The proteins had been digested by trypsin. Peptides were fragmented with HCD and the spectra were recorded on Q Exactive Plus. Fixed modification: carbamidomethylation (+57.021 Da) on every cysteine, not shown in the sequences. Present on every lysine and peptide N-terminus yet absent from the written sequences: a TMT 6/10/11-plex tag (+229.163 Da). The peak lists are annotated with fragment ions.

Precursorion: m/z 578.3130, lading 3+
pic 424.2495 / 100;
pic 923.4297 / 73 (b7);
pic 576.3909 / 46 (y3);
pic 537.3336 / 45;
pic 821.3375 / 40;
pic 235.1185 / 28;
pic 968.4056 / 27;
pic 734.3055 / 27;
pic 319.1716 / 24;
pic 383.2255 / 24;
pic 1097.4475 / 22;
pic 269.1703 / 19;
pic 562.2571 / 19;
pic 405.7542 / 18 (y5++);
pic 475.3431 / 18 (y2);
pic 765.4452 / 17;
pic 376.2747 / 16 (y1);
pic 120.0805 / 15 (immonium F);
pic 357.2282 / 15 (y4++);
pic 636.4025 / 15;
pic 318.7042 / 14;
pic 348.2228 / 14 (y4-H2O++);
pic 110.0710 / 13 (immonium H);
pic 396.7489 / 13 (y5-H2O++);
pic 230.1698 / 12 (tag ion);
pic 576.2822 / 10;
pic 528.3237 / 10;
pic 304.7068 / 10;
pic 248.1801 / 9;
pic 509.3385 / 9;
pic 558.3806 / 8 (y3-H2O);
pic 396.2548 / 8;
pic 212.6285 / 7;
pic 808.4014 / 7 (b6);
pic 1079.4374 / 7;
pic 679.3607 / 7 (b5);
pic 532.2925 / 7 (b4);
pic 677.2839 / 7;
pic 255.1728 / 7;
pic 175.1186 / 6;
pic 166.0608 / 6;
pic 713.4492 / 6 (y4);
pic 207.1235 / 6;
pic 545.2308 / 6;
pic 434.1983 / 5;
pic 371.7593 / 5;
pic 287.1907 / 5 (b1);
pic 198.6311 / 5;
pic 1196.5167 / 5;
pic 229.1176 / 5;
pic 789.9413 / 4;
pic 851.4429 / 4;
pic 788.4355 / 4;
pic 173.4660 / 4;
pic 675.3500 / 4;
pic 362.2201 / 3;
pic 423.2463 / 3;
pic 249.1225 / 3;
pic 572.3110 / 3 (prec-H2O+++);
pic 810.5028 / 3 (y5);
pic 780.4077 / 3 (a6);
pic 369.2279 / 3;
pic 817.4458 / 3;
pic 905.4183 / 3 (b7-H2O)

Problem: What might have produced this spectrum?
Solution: GTGSFEDPHTVK
Posterior probability: 0.99
Apparently also in the isolation window: GHIVEFSGDQDGSR, 3+, precursor 578.29. Ions: 175.12 y1, 319.17 y3, 424.25 b2, 434.20 y4, 537.33 b3, 562.26 y5, 636.40 b4, 677.28 y6, 734.31 y7, 765.45 b5, 821.34 y8, 968.41 y9, 1097.45 y10, 1196.52 y11